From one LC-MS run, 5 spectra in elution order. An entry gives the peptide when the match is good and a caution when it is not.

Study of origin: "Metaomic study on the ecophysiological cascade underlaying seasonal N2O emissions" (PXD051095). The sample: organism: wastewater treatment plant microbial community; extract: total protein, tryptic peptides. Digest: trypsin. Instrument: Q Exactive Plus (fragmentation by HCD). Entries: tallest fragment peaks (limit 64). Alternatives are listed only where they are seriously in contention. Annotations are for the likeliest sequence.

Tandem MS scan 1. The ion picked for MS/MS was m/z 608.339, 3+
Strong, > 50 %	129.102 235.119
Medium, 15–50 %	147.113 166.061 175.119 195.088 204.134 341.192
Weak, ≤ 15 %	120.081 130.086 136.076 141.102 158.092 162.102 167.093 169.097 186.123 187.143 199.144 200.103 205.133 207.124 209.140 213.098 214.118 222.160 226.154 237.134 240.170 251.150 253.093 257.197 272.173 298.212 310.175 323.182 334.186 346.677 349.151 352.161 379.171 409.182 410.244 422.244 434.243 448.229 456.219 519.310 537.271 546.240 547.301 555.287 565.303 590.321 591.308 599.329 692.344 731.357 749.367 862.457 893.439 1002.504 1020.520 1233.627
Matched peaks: 147.113 (y1+ +K), 204.134 (y2+ +G), 341.192 (y3+ +H), 456.219 (y4+ +D), 555.287 (y5+ +V), 692.344 (y6+ +H), 346.677 (y6++), 749.367 (y7+ +G), 862.457 (y8+ +I), 1020.520 (y10+ +GT), 1233.627 (y12+ +NV), 129.102 (y1-H2O+), 130.086 (y1-NH3+), 186.123 (y2-H2O+), 323.182 (y3-H2O+), 537.271 (y5-H2O+), 731.357 (y7-H2O+), 1002.504 (y10-H2O+), 352.161 (internal-HVD), 409.182 (internal-GHVD)
Assignment: LKPHINVGTIGHVDHGK at M+1 (fairly high)

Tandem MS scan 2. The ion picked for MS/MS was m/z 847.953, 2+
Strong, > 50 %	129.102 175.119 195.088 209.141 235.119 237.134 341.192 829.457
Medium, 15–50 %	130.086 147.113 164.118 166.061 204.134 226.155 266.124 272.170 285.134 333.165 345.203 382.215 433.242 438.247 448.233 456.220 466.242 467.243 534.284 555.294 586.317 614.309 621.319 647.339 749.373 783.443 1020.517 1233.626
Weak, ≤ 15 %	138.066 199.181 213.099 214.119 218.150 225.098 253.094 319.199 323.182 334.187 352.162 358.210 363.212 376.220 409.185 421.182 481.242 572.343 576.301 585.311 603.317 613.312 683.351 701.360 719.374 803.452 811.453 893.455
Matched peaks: 147.113 (y1+ +K), 204.134 (y2+ +G), 341.192 (y3+ +H), 456.220 (y4+ +D), 555.294 (y5+ +V), 749.373 (y7+ +GH), 1020.517 (y10+ +GTI), 1233.626 (y12+ +NV), 226.155 (b2+ +KP), 363.212 (b3+ +H), 129.102 (y1-H2O+), 130.086 (y1-NH3+), 323.182 (y3-H2O+), 345.203 (b3-H2O+), 334.187 (internal-PHV), 352.162 (internal-HVD), 409.185 (internal-GHVD)
Assignment: KPHVNVGTIGHVDHGK (high)

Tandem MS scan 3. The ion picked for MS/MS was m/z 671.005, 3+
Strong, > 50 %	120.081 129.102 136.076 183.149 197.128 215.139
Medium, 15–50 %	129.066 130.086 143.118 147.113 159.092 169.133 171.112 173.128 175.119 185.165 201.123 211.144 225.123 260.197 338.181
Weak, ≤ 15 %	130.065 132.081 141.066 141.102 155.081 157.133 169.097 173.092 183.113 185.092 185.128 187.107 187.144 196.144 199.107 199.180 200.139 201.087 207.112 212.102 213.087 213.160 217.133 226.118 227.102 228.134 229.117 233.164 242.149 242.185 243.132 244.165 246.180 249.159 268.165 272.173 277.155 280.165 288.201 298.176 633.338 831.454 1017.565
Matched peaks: 147.113 (y1+ +K), 246.180 (y2+ +V), 633.338 (y6+), 243.132 (b2+ +EI), 129.102 (y1-H2O+), 130.086 (y1-NH3+), 225.123 (b2-H2O+), 298.176 (b5-H2O++), 215.139 (a2+), 120.081 (imm. F)
Assignment: EIELKDKFENMGAQMVK at M+1 (medium)

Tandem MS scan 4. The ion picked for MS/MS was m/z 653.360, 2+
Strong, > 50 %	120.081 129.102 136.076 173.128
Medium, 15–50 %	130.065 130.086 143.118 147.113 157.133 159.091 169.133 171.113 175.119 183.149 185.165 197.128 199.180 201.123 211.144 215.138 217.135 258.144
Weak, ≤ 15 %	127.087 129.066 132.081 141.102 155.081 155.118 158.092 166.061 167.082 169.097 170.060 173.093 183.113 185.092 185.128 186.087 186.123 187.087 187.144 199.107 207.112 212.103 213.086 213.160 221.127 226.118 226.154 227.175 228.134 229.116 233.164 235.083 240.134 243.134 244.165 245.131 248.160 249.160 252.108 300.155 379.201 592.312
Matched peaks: 147.113 (y1+ +K), 248.160 (y2+ +T), 379.201 (y3+ +M), 592.312 (y6+ +GGV), 201.123 (b2+ +SL), 258.144 (b3+ +G), 129.102 (y1-H2O+), 130.086 (y1-NH3+), 183.113 (b2-H2O+), 240.134 (b3-H2O+), 173.128 (a2+), 228.134 (internal-LGG), 300.155 (internal-GIE)
Assignment: SLGIETLGGVMTK (high)

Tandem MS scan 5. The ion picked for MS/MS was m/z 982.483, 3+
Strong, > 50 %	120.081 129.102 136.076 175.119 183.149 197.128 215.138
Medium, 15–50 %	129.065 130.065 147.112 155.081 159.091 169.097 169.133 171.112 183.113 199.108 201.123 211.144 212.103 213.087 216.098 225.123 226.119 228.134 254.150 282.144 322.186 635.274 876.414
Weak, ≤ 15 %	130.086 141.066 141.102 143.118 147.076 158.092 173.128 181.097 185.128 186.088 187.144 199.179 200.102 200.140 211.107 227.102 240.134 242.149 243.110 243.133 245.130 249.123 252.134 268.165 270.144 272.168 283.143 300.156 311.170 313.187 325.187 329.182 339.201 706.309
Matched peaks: 175.119 (y1+ +R), 635.274 (y4+ +NWC[+57.0215]), 706.309 (y5+ +A), 876.414 (y7+ +GL), 243.133 (b2+ +EL), 300.156 (b3+ +G), 158.092 (y1-NH3+), 225.123 (b2-H2O+), 282.144 (b3-H2O+), 215.138 (a2+), 216.098 (internal-TGG), 226.119 (internal-GAP), 228.134 (internal-GGL), 242.149 (internal-LGA), 329.182 (internal-LTGG), 339.201 (internal-LGAP), 136.076 (imm. Y), 159.091 (imm. W)
Assignment: ELGAPIIMHDYLTGGLTANTGLANWC[+57.0215]R at M+1 (low); or ELGAPIIMHDYLTGGLTAN[+0.9840]TGLANWC[+57.0215]R (very low)